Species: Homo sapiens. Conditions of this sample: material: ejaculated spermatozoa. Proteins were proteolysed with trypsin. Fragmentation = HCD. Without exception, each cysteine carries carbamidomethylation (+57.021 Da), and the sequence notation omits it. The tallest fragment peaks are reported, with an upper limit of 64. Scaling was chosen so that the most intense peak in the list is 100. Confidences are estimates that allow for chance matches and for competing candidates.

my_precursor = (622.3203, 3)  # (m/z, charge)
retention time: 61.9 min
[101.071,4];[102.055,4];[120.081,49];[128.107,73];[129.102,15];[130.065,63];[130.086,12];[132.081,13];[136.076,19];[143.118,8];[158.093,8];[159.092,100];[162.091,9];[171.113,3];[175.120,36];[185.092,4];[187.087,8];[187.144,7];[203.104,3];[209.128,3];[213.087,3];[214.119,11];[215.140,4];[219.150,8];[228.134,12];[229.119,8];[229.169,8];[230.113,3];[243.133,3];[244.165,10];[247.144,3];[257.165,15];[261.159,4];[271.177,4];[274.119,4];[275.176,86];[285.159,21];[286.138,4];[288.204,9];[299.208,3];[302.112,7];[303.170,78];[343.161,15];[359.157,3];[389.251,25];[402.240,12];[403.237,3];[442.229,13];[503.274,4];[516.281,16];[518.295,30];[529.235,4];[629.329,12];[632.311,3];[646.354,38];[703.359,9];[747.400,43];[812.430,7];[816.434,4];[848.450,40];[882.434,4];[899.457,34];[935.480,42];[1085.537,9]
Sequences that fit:
1. (+42.01)-LFVGGLDWSTTQETLR - 99%
Modified residues: acetylation on the N-terminus; Molecular formula: C84H129N21O27; Calculated mass: 1863.9367 Da; Precursor mass error: +1.3 ppm; Share of listed intensity explained: 75%; Cleavages seen: 11 of 15; Source protein: DAZ-associated protein 1 (DAZAP1, Q96EP5); Position in protein: 12-27; Species: Homo sapiens; Measured neutral mass: 1863.939 Da; Order not fixed by the main ion series: L1-F2, L6-W8
Assigned peaks: y1+ 175.120; y2+ 288.204; y3+ 389.251; y4+ 518.295; y5+ 646.354; y6+ 747.400; y7+ 848.450; y8+ 935.480; b2+ 303.170; b3+ 402.240; b5+ 516.281; y1-NH3+ 158.093; y2-NH3+ 271.177; y5-NH3+ 629.329; b2-H2O+ 285.159; a1+ 128.107; a2+ 275.176; int(GL-CO) 143.118; int(GL) 171.113; int(TT-H2O) 185.092; int(TL-CO) 187.144; int(TT) 203.104; int(VGG) 214.119; int(TL) 215.140; int(FV-CO) 219.150; int(GGL) 228.134; int(LD) 229.119; int(TQ) 230.113; int(FV) 247.144; int(WS) 274.119; int(GLD) 286.138; int(DW) 302.112; int(GGLD) 343.161; int(TQE) 359.157; imm Q 101.071; imm E 102.055; imm F 120.081; imm W 159.092